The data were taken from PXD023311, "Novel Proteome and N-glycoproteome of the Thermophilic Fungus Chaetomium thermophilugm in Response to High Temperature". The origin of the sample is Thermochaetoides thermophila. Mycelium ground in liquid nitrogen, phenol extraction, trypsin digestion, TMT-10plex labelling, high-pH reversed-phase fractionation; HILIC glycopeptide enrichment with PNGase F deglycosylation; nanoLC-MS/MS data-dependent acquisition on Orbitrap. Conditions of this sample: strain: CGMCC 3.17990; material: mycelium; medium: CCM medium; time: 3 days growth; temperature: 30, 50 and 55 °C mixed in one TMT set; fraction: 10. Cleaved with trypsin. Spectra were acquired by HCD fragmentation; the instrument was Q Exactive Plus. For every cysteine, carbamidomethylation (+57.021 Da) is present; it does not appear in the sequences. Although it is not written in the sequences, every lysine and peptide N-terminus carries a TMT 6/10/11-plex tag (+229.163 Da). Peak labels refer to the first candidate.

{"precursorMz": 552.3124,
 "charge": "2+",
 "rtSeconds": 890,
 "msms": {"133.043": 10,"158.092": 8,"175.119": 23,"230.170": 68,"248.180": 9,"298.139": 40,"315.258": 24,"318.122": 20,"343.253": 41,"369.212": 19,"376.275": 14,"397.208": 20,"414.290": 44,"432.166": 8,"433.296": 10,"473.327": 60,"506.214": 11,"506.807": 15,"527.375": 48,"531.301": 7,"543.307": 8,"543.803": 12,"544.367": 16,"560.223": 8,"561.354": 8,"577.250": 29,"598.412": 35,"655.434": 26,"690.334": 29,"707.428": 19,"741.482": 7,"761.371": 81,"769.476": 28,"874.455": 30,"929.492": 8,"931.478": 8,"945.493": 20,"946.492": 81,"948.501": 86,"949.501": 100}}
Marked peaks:
Imm-C(cam)	133.04
y(1)-17	158.09
y(1)	175.12
cleaved tag	230.17
a(1)	315.26
y(2)-17	318.12
b(1)	343.25
b(2)	414.29
y(3)-17	432.17
y(4)	506.21
b(3)	527.38
parent-18^2+	543.31
parent-17^2+	543.80
y(5)-17	560.22
y(5)	577.25
b(4)	598.41
b(5)	655.43
y(6)	690.33
a(6)	741.48
y(7)	761.37
b(6)	769.48
Leading candidate: LAIAGNCR
Confidence: 99%
Alternatives: none
Mods: only the fixed ones | Molecular formula: C43[13C]4H83N14[15N]O13S | Calculated monoisotopic mass: 1102.6120 Da | Error: -1.6 ppm | From protein: NADH-ubiquinone oxidoreductase 78 kDa subunit, mitochondrial (CTHT_0005960, G0RYA1) | Position in protein: 79-86 | Taxon: Chaetomium thermophilum | Order taken from the database: none